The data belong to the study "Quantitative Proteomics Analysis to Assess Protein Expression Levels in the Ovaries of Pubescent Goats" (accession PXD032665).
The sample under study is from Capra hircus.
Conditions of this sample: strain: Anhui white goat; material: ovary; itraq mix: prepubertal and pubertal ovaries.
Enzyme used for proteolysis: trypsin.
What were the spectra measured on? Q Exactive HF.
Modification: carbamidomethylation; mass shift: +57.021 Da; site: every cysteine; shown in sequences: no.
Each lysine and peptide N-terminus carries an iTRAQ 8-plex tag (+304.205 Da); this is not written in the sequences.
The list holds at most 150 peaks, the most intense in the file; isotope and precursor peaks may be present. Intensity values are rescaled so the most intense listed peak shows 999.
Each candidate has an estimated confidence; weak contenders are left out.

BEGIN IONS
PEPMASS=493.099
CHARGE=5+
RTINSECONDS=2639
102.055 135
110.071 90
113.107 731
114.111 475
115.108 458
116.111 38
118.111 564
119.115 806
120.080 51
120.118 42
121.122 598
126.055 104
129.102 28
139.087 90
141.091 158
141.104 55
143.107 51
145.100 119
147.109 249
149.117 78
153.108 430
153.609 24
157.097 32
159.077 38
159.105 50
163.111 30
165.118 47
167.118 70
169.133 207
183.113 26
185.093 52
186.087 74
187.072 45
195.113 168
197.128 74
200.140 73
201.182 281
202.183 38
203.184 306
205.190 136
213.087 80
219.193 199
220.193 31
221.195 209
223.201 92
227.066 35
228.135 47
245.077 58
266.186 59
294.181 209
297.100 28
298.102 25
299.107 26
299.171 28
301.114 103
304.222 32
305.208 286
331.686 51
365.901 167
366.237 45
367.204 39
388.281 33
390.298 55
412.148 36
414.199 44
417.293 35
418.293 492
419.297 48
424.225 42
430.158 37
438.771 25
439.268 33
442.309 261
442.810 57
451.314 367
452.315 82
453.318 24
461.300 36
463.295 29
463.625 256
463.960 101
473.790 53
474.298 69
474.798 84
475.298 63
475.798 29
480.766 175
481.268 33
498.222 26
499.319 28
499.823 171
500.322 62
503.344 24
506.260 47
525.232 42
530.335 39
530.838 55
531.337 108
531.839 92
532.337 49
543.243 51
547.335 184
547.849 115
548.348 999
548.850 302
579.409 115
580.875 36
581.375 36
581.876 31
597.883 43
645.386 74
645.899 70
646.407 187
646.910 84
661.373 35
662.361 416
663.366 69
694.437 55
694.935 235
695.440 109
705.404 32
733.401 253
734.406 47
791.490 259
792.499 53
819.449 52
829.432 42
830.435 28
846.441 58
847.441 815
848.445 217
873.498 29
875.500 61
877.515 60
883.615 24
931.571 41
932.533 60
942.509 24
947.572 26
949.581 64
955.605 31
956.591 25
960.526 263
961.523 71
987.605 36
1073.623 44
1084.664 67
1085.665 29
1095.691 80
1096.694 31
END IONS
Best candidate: IEDANLIPPVPDKK
Confidence: 50%
Other possibilities: LEDANLIPPVPDKK [50%]
The I/L forms fit the peaks equally well.
Fragment annotation under the best match: 451.31 y_1, 883.62 y_2, 442.31 y_2++, 499.82 y_3++, 1095.69 y_4, 548.35 y_4++, 365.90 y_4+++, 597.88 y_5++, 646.41 y_6++, 694.94 y_7++, 463.63 y_7+++, 418.29 b_1, 547.34 b_2, 662.36 b_3, 733.40 b_4, 847.44 b_5, 960.53 b_6, 829.43 b_5-H2O, 942.51 b_6-H2O, 390.30 a_1, 705.40 a_4, 819.45 a_5, 932.53 a_6, 159.08 internal-DA-CO, 167.12 internal-PP-CO, 169.13 internal-PV-CO, 185.09 internal-PD-CO, 186.09 internal-AN, 187.07 internal-DA, 195.11 internal-PP, 197.13 internal-PV, 200.14 internal-NL-CO, 213.09 internal-PD, 227.07 internal-ED-H2O, 228.14 internal-NL, 245.08 internal-ED, 294.18 internal-PPV, 299.17 internal-ANL, 301.11 internal-DAN, 506.26 internal-PPVPD, 645.39 internal-PDK, 102.06 imm E, 305.21 intact tag, 113.11 tag reporter, 114.11 tag reporter, 115.11 tag reporter, 116.11 tag reporter, 118.11 tag reporter, 119.12 tag reporter, 120.12 tag reporter, 121.12 tag reporter, 366.24 y_4+++ isotope, 419.30 b_1 isotope, 442.81 y_2++ isotope, 452.32 y_1 isotope, 453.32 y_1 2nd isotope, 463.96 y_7+++ isotope, 500.32 y_3++ isotope, 548.85 y_4++ isotope, 646.91 y_6++ isotope, 663.37 b_3 isotope, 695.44 y_7++ isotope, 734.41 b_4 isotope, 830.44 b_5-H2O isotope, 848.45 b_5 isotope, 961.52 b_6 isotope, 1096.69 y_4 isotope